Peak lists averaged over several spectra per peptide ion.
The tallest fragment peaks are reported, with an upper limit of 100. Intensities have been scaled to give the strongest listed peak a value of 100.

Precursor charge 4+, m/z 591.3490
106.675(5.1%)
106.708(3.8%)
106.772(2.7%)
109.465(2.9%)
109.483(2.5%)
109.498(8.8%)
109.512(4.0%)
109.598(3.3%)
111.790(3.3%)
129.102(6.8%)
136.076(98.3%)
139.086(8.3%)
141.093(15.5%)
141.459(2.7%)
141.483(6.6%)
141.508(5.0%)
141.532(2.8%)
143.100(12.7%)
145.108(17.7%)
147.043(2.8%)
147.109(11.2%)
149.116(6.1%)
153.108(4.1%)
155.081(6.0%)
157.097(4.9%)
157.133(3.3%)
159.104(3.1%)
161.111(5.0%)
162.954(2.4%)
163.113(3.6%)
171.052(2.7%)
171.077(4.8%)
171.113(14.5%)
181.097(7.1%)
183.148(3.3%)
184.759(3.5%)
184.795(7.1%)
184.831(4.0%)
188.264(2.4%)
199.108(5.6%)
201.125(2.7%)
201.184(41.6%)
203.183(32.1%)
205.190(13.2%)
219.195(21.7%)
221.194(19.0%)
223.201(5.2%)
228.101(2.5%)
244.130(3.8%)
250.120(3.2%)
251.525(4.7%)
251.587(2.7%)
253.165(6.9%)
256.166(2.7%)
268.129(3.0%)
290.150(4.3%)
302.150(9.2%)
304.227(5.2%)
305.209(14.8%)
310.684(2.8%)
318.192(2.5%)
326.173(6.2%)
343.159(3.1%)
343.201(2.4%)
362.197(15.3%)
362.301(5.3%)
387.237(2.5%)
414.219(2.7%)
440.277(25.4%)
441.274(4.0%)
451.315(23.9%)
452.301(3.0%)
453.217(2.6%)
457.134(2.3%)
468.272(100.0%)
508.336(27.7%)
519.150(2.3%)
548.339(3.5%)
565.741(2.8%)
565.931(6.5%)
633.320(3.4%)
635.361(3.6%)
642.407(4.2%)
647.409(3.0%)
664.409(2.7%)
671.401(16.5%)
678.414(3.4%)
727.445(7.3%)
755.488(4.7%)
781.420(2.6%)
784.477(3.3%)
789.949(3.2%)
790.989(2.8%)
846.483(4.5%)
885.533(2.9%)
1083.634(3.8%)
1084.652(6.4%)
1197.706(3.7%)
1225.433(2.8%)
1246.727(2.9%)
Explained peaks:
451.315  y1
508.336  y2
671.401  y3
784.477  y4
727.445  y10(2+)
468.272  b1
789.949  b12(2+)
846.483  b13(2+)
781.420  b12-NH3(2+)
440.277  a1
244.130  internal-SGV
256.166  internal-GVV
302.150  internal-PGF
343.159  internal-PTSG
343.201  internal-SGVV
136.076  imm(Y)
305.209  tag ion
441.274  a1+i
What it could be:
- (+304.21)-YPTSGVVLRPGFIYGK(+304.21), highly likely
PTMs: an iTRAQ 8-plex tag on the N-terminus and an iTRAQ 8-plex tag on K16
Formula: C98[13C]14H176N26[15N]2O27
Calculated monoisotopic mass: 2361.3670 Da
Bonds covered: 6 of 15
Order not fixed by the main ion series: P2-V6, V7-F12

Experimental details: Taxon: Arabidopsis thaliana. The method of fragmentation was HCD.